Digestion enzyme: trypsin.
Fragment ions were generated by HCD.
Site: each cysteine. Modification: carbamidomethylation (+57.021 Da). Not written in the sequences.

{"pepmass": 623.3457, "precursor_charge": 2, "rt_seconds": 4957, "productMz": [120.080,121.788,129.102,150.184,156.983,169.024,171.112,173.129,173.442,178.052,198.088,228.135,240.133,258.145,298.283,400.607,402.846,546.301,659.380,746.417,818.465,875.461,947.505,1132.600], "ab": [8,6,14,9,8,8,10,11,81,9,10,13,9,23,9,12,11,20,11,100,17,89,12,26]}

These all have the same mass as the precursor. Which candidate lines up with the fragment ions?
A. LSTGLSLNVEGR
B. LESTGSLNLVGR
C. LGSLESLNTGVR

C, i.e. LGSLESLNTGVR. For the b and y ions, the match counts are 1 for A, 1 for B and 7 for C.

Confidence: 0.99
What each peak is: 171.112 b2 | 228.135 int. LN | 240.133 b3-H2O | 258.145 b3 | 546.301 y5 | 659.380 y6 | 746.417 y7 | 875.461 y8 | 1132.600 y11